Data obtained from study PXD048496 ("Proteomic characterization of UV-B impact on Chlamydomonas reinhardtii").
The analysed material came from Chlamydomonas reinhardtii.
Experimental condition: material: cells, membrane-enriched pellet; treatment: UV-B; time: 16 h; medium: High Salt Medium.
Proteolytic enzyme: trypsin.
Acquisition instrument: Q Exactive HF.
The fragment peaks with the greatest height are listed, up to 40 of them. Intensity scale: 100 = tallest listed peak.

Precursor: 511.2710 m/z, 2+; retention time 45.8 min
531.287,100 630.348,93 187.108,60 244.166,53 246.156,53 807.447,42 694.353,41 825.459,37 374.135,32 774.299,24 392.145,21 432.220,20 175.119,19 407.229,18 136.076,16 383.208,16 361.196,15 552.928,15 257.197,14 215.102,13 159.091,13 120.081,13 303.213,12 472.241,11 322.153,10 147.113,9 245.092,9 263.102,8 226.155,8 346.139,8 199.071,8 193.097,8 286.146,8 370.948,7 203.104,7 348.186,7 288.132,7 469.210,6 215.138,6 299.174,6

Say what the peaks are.
187.108 [a2], 244.166 [y2], 807.447 [y6], 694.353 [y5], 407.229 [y3], 136.076 [immonium Y], 215.102 [b2], 159.091 [immonium W], 147.113 [y1], 226.155 [y2-H2O]

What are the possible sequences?
DVLTWYPK (confidence 0.98)

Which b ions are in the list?
b2.

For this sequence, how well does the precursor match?
Error -0.6 ppm vs. calculated m/z 511.2713.

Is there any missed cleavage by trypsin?
Zero missed sites.

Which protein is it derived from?
Uncharacterized protein (CHLRE_24g755497v5, A0A2K3CN34), residues 28 to 35.